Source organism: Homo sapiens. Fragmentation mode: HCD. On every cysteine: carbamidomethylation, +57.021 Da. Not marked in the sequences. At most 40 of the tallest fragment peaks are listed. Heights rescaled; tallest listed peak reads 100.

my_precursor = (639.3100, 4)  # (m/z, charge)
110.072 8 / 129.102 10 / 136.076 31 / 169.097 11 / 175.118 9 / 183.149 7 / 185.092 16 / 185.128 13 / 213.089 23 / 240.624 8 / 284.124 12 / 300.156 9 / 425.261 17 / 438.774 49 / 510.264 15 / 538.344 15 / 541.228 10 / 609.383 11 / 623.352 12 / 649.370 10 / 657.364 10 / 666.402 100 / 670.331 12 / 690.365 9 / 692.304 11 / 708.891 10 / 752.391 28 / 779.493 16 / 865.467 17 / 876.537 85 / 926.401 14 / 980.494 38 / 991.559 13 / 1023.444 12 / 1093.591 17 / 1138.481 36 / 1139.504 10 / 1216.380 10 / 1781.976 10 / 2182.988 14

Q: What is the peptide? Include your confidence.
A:
- DPAYLHYYDPAGAEDPLGAIHLR | 0.90

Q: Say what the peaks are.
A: 175.118 y1, 425.261 y3, 538.344 y4, 609.383 y5, 666.402 y6, 779.493 y7, 876.537 y8, 438.774 y8^2+, 991.559 y9, 708.891 y14^2+, 213.089 b2, 284.124 b3, 1023.444 b8, 1138.481 b9, 649.370 y6-NH3, 185.092 a2, 169.097 int(PA), 185.128 int(AI), 541.228 int(PAGAED), 110.072 imm. H, 136.076 imm. Y

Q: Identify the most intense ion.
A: The ion at m/z 666.402 is y6, corresponding to the last 6 residues (GAIHLR), charge 1+.

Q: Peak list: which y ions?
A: y1, y3, y4, y5, y6, y7, y8, y9 and y14.

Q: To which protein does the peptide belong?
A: Pleckstrin (PLEK, P08567), residues 271 to 293.